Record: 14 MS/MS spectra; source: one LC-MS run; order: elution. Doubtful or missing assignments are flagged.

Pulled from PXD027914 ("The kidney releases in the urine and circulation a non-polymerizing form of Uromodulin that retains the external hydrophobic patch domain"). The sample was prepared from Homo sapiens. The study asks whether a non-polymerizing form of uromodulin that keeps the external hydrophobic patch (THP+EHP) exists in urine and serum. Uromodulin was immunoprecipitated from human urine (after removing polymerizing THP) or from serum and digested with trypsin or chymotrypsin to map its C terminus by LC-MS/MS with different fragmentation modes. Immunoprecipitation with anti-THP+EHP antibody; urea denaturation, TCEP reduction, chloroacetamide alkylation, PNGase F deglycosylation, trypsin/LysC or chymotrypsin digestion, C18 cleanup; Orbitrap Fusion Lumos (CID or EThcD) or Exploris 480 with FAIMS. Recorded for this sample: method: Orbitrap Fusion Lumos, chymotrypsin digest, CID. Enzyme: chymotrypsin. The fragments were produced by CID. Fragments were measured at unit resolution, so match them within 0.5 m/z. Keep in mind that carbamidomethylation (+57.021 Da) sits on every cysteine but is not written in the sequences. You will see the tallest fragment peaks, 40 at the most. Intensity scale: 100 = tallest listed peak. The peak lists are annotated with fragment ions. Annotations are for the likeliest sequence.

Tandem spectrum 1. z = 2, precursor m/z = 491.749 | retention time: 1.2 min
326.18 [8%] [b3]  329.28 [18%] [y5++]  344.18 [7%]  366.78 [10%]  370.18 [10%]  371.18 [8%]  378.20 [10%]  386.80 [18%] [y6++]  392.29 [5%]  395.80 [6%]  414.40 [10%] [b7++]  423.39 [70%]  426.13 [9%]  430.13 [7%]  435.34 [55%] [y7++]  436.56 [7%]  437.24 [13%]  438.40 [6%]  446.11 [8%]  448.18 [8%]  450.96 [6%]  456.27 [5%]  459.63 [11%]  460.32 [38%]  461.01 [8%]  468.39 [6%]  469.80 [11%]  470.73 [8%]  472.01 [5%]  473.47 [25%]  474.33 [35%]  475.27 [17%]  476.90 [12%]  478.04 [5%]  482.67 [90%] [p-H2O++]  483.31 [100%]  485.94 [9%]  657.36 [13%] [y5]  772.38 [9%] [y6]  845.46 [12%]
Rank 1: LPDGKRCH
Confidence: 99%
Modified residues: only the fixed ones | Formula: C40H67N15O12S | Theoretical neutral mass: 981.4814 Da | Bond coverage: 4 of 7 | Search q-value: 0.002 | Observed mass: 981.483 Da | Termini: one end was not made by the enzyme | Stretches of unproven order: G4-C7

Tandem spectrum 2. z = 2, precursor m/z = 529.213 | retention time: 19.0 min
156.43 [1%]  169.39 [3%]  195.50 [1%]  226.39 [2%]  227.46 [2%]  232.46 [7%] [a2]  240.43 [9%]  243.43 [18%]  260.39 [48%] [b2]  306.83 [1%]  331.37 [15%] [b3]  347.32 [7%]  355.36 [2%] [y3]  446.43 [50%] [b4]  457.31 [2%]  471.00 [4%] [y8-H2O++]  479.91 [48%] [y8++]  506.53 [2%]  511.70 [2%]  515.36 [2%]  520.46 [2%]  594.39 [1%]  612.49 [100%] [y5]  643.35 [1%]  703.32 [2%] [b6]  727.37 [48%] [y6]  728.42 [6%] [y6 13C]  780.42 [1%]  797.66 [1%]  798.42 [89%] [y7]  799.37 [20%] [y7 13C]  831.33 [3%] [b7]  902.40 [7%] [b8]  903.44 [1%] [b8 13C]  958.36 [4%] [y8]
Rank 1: VCADPCQAH
Confidence: 99%
Modified residues: only the fixed ones | Formula: C41H64N14O15S2 | Theoretical neutral mass: 1056.4117 Da | Bond coverage: 7 of 8 | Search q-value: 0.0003 | Observed mass: 1056.411 Da | Termini: one end was not made by the enzyme | Stretches of unproven order: P5-C6

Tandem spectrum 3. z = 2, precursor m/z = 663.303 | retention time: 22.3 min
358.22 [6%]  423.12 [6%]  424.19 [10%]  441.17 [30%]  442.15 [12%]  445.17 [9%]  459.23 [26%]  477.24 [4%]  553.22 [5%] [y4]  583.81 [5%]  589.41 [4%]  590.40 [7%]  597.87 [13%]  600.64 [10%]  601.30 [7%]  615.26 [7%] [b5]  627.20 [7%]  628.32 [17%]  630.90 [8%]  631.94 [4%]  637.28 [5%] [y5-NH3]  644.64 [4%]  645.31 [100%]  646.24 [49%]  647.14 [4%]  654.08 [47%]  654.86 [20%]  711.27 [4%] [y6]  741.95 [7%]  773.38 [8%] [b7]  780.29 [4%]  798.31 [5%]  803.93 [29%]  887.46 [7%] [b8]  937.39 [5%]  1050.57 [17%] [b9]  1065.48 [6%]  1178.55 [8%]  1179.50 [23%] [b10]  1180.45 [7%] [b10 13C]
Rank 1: RIDTEGTNYEQ
Confidence: 99%
Modified residues: none | Formula: C54H84N16O23 | Theoretical neutral mass: 1324.5895 Da | Bond coverage: 5 of 10 | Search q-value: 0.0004 | Observed mass: 1324.591 Da | Termini: one end was not made by the enzyme | Stretches of unproven order: R1-E5, G6-T7

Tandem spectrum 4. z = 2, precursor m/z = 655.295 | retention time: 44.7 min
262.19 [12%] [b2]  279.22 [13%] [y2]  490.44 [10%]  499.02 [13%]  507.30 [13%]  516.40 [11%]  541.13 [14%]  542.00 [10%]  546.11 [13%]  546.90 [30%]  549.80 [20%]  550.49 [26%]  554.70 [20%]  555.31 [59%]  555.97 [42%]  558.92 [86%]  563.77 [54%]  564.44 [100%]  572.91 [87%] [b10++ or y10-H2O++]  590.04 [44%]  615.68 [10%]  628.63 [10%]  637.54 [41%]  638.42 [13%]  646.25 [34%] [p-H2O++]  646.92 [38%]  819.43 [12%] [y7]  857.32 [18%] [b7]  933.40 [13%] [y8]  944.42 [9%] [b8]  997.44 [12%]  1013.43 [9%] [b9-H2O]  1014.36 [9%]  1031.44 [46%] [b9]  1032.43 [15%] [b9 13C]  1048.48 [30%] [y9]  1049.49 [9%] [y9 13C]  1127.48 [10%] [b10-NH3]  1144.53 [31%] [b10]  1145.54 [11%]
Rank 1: FNN[+0.9840]NTQHSSLF
Confidence: 85%
Other possibilities: FNNN[+0.9840]TQHSSLF (5%)
The doubt is over which residue is modified.
Modified residues: deamidation on N3 | Formula: C57H80N16O20 | Theoretical neutral mass: 1308.5735 Da | Bond coverage: 7 of 10 | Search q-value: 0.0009 | Observed mass: 1308.575 Da | Stretches of unproven order: F1-N2, T5-H7

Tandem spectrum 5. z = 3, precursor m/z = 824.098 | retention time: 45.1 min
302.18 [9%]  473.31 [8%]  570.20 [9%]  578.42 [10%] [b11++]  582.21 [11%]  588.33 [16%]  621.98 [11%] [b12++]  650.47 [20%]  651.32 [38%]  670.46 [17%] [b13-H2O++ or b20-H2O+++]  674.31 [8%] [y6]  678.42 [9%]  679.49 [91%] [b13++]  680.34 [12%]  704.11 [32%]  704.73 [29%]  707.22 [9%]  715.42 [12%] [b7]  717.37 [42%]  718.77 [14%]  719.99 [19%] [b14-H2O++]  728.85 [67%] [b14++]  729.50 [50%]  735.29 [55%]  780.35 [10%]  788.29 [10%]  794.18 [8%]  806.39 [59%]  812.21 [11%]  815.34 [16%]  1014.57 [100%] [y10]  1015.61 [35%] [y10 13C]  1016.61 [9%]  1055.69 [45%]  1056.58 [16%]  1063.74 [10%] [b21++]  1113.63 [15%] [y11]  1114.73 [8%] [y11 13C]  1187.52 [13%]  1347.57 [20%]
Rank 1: RVTTVASHTSDSDVPSGVTEVVVK
Confidence: 90%
Modified residues: none | Formula: C104H176N30O39 | Theoretical neutral mass: 2469.2711 Da | Bond coverage: 7 of 23 | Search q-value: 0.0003 | Observed mass: 2469.272 Da | Termini: one end was not made by the enzyme | Stretches of unproven order: R1-S7, H8-D11, P15-V18, T19-V21, V22-K24

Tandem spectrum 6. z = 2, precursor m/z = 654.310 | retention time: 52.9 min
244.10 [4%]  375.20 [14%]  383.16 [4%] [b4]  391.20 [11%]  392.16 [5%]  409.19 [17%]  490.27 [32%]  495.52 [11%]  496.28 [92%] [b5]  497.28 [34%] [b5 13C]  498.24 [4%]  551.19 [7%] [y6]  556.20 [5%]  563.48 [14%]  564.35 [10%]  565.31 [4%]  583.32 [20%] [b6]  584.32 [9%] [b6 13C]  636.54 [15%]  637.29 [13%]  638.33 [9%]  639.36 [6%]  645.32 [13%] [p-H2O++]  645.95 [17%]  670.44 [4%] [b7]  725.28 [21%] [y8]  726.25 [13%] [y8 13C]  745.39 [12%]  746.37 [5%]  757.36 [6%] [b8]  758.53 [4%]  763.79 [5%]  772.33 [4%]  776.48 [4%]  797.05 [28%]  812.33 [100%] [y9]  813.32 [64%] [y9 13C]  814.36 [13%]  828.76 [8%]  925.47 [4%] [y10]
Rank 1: VDPAISSSGPAGSY
Confidence: 90%
Modified residues: none | Formula: C56H86N14O22 | Theoretical neutral mass: 1306.6041 Da | Bond coverage: 5 of 13 | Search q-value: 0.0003 | Observed mass: 1306.605 Da | Termini: one end was not made by the enzyme | Stretches of unproven order: V1-A4, G9-Y14

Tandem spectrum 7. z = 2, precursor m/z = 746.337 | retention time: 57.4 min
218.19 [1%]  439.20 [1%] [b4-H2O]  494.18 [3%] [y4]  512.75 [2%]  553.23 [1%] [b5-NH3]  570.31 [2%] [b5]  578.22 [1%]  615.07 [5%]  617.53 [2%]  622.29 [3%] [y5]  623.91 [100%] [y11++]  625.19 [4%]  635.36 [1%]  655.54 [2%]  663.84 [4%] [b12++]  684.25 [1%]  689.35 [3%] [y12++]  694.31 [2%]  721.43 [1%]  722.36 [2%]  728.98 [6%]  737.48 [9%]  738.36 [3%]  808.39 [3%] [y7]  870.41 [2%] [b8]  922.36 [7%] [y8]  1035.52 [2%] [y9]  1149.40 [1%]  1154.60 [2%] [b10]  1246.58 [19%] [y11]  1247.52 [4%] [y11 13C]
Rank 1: NMPNLNADQRN[+0.9840]GF
Confidence: 98%
Modified residues: deamidation on N11 | Formula: C61H94N20O22S | Theoretical neutral mass: 1490.6572 Da | Bond coverage: 9 of 12 | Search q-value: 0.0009 | Observed mass: 1490.659 Da | Stretches of unproven order: P3-N4, A7-D8, N11-G12

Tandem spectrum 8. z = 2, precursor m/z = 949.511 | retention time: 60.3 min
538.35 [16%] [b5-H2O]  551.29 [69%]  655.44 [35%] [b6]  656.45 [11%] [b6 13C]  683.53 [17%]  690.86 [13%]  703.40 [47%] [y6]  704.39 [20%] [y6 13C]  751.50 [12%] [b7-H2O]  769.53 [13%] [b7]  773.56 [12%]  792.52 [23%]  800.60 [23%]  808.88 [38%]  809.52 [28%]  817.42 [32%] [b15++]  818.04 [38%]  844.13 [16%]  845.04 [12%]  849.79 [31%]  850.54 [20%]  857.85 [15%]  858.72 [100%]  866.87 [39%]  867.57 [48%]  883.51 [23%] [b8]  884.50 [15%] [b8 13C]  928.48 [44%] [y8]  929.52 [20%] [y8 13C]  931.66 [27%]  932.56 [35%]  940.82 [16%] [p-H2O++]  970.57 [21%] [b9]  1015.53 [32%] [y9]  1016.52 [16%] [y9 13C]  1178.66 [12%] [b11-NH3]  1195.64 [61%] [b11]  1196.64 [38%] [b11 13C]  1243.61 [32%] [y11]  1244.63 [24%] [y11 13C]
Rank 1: IQSKVVNNSPQPQNVVF
Confidence: 90%
Modified residues: none | Formula: C84H136N24O26 | Theoretical neutral mass: 1897.0058 Da | Bond coverage: 6 of 16 | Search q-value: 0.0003 | Observed mass: 1897.007 Da | Termini: one end was not made by the enzyme | Stretches of unproven order: I1-V6, P10-Q11, P12-V15, V16-F17

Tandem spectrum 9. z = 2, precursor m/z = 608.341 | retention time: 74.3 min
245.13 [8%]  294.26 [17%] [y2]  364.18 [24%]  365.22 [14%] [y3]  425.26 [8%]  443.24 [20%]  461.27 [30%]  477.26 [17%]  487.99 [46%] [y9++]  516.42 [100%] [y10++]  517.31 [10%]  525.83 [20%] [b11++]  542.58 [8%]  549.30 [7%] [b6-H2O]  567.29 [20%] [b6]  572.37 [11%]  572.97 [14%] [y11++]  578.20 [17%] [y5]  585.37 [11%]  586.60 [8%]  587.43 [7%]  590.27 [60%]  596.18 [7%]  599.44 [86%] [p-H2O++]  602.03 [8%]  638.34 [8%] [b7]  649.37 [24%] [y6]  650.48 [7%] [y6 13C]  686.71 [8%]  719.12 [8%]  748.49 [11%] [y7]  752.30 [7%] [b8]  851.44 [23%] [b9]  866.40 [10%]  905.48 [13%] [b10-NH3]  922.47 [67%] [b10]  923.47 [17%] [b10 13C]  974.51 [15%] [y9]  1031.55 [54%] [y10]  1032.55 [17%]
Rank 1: ALGPEVANVAKF
Confidence: 99%
Modified residues: none | Formula: C56H90N14O16 | Theoretical neutral mass: 1214.6659 Da | Bond coverage: 10 of 11 | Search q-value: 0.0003 | Observed mass: 1214.667 Da | Termini: one end was not made by the enzyme | Stretches of unproven order: P4-E5

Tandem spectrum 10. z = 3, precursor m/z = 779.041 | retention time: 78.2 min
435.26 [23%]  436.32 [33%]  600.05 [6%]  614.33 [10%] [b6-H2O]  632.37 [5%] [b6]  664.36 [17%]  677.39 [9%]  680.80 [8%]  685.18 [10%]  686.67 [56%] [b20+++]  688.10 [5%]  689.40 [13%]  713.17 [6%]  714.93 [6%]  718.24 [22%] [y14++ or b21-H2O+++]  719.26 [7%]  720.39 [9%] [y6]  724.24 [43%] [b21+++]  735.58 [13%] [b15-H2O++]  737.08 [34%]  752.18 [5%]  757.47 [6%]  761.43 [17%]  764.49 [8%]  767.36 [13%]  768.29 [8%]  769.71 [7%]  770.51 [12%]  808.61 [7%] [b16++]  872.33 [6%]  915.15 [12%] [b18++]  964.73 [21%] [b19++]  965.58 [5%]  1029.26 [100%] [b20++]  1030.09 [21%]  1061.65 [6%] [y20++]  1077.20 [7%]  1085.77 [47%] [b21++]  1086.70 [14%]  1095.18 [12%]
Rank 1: VNDGDMRLADGGATNQGRVEIF
Confidence: 80%
Observed mass: 2334.101 Da

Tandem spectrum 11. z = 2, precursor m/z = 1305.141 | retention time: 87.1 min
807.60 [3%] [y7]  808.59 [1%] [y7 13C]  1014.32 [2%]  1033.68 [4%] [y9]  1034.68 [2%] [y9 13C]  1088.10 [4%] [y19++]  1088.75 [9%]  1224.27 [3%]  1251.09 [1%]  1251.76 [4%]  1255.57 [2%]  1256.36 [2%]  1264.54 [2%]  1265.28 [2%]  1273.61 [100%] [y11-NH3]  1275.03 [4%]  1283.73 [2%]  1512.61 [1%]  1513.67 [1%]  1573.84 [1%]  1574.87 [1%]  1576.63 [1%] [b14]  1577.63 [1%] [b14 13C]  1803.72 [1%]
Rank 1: TM[+15.9949]ADRGECVPGEQEPEPILIPRV
Confidence: 60%
Observed mass: 2608.267 Da

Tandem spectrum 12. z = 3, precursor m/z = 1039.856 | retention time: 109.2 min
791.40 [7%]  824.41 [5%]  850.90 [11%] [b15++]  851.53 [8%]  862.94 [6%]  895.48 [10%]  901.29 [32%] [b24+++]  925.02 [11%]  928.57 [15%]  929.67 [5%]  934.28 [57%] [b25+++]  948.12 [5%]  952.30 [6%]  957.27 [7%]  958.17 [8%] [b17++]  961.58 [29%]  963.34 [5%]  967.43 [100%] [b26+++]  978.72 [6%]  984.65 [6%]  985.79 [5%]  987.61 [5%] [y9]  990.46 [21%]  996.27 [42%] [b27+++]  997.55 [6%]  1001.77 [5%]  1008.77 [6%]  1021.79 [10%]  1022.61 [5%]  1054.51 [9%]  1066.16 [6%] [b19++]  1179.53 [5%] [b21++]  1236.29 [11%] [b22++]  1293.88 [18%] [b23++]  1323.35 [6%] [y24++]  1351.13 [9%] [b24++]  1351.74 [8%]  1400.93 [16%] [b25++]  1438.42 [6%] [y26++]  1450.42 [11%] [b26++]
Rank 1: NKDDCVKRGEGRAVN[+0.9840]ITSENLIDDVVSL
Confidence: 65%
Other possibilities: N[+0.9840]KDDCVKRGEGRAVNITSENLIDDVVSL (10%); NKDDCVKRGEGRAVNITSEN[+0.9840]LIDDVVSL (10%)
The doubt is over which residue is modified.
Observed mass: 3116.546 Da

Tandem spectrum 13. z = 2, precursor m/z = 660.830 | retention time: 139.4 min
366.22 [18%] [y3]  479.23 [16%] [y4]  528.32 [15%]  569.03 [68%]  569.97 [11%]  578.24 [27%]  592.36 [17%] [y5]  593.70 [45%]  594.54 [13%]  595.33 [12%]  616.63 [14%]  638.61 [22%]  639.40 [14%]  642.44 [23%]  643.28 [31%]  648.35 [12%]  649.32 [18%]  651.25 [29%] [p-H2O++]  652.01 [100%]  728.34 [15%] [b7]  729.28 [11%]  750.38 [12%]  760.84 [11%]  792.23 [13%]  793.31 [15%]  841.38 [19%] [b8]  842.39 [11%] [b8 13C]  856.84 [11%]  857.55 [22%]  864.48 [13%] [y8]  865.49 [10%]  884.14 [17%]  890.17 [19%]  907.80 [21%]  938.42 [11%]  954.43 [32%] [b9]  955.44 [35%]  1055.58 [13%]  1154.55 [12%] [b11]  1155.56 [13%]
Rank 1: NDPETGNIISLF as its M+1 isotope
Confidence: 90%
Modified residues: none | Formula: C58H90N14O21 | Theoretical neutral mass: 1318.6405 Da | Bond coverage: 5 of 11 | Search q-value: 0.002 | Observed mass: 1319.645 Da (M+1 peak) | Stretches of unproven order: N1-E4, T5-N7, S10-L11

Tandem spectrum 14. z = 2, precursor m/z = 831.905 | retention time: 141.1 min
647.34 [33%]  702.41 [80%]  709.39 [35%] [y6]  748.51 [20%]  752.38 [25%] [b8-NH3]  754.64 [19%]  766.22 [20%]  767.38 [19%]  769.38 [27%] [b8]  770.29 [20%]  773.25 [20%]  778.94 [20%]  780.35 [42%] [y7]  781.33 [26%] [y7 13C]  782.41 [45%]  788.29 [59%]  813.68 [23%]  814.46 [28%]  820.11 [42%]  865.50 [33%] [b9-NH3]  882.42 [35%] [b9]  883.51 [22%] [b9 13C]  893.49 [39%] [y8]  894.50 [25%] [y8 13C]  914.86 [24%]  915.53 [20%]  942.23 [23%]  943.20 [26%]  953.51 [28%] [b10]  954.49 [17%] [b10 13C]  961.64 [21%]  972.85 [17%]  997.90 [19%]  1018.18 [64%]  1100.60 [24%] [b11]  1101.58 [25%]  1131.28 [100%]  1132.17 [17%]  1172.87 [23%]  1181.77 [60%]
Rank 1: ELGGNNAIIAFEDADL as its M+1 isotope
Confidence: 75%
Other possibilities: ELGGNN[+0.9840]AIIAFEDADL (5%)
Either deamidation, or the instrument picked a heavier isotope.
Observed mass: 1661.795 Da (M+1 peak)